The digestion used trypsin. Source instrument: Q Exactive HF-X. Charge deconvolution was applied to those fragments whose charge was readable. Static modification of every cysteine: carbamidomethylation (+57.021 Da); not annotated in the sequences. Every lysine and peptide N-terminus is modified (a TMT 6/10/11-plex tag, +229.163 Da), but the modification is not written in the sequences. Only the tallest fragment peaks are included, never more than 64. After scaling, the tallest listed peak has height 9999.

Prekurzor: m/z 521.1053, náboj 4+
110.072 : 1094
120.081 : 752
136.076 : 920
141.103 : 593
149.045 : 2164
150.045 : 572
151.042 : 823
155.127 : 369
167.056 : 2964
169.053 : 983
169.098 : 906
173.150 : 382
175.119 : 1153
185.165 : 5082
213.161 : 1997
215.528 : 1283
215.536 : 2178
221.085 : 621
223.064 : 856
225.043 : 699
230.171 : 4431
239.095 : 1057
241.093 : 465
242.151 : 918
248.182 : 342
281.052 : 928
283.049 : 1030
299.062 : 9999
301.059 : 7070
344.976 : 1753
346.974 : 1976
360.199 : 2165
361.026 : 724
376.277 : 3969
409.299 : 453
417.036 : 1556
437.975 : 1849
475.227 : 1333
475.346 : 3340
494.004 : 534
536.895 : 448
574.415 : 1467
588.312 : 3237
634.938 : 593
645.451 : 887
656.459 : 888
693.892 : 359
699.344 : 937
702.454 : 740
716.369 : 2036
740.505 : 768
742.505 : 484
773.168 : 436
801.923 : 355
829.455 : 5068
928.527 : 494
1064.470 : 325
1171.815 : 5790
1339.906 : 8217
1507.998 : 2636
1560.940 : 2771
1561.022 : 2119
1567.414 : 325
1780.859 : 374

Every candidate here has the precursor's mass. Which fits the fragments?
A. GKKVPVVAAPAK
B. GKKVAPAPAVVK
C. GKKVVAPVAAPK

Answer: B
Matched b and y ions: 1 for A, 9 for B and 1 for C.

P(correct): 99%
Ions assigned: {"1339.91": "b7", "1171.82": "b5", "230.17": "cleaved tag", "376.28": "y1", "475.35": "y2", "1508.00": "b9", "574.42": "y3", "645.45": "y4", "634.94": "b6^2", "742.51": "y5"}